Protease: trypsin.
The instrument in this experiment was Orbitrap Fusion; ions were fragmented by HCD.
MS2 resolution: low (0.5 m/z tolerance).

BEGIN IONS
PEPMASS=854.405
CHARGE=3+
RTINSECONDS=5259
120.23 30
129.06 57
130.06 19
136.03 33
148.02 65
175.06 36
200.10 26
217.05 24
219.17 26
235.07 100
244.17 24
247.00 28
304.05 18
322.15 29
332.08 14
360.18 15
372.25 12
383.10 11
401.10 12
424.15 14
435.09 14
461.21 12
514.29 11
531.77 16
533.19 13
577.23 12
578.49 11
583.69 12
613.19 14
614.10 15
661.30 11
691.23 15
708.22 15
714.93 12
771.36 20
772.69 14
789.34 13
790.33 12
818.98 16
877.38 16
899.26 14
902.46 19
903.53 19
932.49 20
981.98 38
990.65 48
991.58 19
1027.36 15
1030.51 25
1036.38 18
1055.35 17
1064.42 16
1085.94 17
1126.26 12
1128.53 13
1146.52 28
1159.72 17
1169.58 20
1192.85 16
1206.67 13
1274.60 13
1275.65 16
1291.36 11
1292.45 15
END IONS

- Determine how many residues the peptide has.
  A total of 22 residues.

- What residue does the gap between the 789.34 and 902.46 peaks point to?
  The gap comes to 113.12. The residue that fits is leucine or isoleucine (L/I), residue mass 113.08.

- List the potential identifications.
  MDITAKELQDEKETAFEFLSSE (99%)

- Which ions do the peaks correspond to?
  [(148.02, "y1"), (235.07, "y2"), (322.15, "y3"), (435.09, "y4"), (772.69, "y20^3"), (247.00, "b2"), (360.18, "b3"), (461.21, "b4"), (789.34, "b7"), (902.46, "b8"), (1274.60, "b11"), (990.65, "b17^2"), (217.05, "y2-H2O"), (1206.67, "y21-H2O^2"), (514.29, "b5-H2O"), (771.36, "b7-H2O"), (1128.53, "b10-NH3"), (332.08, "a3"), (1030.51, "y9 or b9")]

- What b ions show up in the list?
  b2, b3, b4, b7, b8, b11 and b17.

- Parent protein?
  Malate dehydrogenase, cytoplasmic (mdh1, Q6PAB3), residues 313 to 334 (shared; other genes: 1).